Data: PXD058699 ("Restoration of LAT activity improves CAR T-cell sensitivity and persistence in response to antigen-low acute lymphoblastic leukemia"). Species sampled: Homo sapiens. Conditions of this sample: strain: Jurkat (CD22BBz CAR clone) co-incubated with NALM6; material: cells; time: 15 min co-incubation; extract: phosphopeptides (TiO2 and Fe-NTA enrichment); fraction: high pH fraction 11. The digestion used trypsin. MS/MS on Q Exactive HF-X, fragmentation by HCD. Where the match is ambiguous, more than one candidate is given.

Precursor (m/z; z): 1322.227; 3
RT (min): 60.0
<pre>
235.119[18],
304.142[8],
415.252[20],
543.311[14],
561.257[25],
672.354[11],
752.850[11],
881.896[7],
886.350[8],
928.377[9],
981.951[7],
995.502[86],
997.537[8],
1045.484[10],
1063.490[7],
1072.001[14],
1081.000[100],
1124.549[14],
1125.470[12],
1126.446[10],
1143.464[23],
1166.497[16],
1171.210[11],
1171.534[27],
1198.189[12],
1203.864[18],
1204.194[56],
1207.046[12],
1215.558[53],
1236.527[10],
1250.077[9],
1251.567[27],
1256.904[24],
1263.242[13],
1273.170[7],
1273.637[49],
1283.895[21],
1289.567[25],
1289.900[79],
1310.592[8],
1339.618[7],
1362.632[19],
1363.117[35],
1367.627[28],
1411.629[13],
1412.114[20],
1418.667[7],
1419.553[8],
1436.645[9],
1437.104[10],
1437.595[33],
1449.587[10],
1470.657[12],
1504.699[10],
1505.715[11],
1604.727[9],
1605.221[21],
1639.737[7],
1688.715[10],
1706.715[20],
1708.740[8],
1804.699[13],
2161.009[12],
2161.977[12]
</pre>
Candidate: WAPHS[Phospho]PTASQPQS[Phospho]PGDPTSLEEHGGEEPPEEQPHR[Label:13C(6)] (secure)
PTMs: phosphorylation on S5, phosphorylation on S13 and a heavy SILAC label on R35 | Calculated monoisotopic mass: 3963.6470 Da | Matched intensity: 61% | Backbone bonds with an ion: 14 of 34 | Protein match: Isoform 4 of Microtubule cross-linking factor 1 (MTCL1, Q9Y4B5-4) | Taxon: Homo sapiens | Precursor neutral mass: 3963.659 Da
Ion assignments:
- 415.252: y3
- 543.311: y4
- 672.354: y5
- 995.502: y8
- 1124.549: y9
- 1367.627: y12
- 1504.699: y13
- 752.850: y13 2+
- 881.896: y15 2+
- 981.951: y17 2+
- 2161.009: y19
- 1081.000: y19 2+
- 1215.558: y22 2+
- 1236.527: y33 3+
- 928.377: b8
- 1143.464: b10
- 1804.699: b16
- 1072.001: y19-H2O 2+
- 1207.046: y22-NH3 2+
- 1250.077: y23-H3PO4 2+
- 1362.632: y25-H3PO4 2+
- 1604.727: y30-H3PO4 2+
- 561.257: b5-H3PO4
- 1045.484: b10-H3PO4
- 1125.470: b10-H2O
- 1126.446: b10-NH3
- 1437.595: b13-H3PO4
- 1706.715: b16-H3PO4
- 1289.567: parent-H3PO4 3+
- 235.119: internal PH
- 1289.900: parent-H3PO4 3+ 13C
- 1505.715: y13 13C
- 1605.221: y30-H3PO4 2+ 13C